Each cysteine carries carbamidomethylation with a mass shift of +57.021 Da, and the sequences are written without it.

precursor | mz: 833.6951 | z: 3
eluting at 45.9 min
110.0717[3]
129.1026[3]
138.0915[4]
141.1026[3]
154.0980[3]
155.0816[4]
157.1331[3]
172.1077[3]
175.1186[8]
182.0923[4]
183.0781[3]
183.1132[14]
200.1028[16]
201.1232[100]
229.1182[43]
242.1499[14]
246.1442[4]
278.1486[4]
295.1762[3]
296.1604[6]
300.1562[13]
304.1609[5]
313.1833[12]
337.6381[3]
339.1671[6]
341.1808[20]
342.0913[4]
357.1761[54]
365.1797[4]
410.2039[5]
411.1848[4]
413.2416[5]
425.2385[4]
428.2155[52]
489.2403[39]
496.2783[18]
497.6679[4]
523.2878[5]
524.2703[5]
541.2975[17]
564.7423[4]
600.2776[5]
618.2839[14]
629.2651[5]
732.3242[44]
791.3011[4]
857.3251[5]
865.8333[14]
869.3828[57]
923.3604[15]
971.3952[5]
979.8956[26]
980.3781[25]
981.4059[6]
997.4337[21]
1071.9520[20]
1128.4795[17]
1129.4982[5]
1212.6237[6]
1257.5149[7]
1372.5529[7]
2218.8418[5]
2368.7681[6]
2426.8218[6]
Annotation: a(2) (201.1232), y(7) (869.3828), b(3) (357.1761), b(4) (428.2155), y(6) (732.3242), b(2) (229.1182), y(4) (489.2403), y(16) 2+ (979.8956), y(8) (997.4337), y(18) 2+ (1071.9520), b(5) (541.2975), y(9) (1128.4795), internal QA (200.1028), internal LQ (242.1499), y(5) (618.2839), y(14) 2+ (865.8333), y(1) (175.1186), y(10) (1257.5149), y(11) (1372.5529), b(3)-H2O (339.1671), y(10) 2+ (629.2651), y(14)-NH3 2+ (857.3251), y(5)-H2O (600.2776), y(2) (304.1609), b(4)-H2O (410.2039), internal ALLD (413.2416), b(5)-H2O (523.2878), b(5)-NH3 (524.2703), y(9) 2+ (564.7423), b(4)-NH3 (411.1848), internal QA-CO (172.1077), imm. H (110.0717)
Putative IDs: {"DLQALLDNEDDEMQHNEGQER": "high, 99%"}
PTMs: none
Bonds covered: 15 of 20
Neutral mass: 2498.063 Da

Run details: Sampled organism(s): Homo sapiens. Fragmentation used: HCD.